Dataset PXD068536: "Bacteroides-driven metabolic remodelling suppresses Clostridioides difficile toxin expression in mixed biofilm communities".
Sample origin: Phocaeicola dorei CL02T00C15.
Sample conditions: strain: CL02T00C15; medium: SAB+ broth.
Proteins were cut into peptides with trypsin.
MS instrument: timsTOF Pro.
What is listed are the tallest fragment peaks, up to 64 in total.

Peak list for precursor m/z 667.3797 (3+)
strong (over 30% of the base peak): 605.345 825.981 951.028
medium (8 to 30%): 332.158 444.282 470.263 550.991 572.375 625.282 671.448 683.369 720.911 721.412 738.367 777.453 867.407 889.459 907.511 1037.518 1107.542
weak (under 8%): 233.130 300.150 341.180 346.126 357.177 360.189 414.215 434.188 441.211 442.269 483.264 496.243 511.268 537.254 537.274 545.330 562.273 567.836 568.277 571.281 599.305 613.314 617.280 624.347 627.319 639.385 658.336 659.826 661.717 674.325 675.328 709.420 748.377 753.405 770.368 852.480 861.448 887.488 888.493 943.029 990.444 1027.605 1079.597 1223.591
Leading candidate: VSYPIYHIENIVKPISK
Estimated probability: 99%
Modified residues: none
Elemental formula: C95H150N22O25
Calculated mass: 1999.1142 Da
Error: +1.5 ppm
Share of listed intensity explained: 58%
Bond coverage: 10 of 16
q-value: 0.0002
Taxon: Phocaeicola dorei
Neutral mass: 1999.117 Da
Order not shown by the fragments: H7-I8, E9-I11, P14-K17
Matched peaks: b3-H2O 332.16; IEN internal 357.18; IYH internal 414.22; y4 444.28; IENI internal 470.26; PIYH internal 511.27; YPIY internal 537.27; y14+++ 550.99; y5 572.38; y15+++ 605.35; PIYHI internal 624.35; y11++ 639.39; y6 671.45; y12++ 720.91; y12++ 13C 721.41; y13++ 777.45; y14++ 825.98; y15++ 907.51; y16++ 951.03; y9 1027.61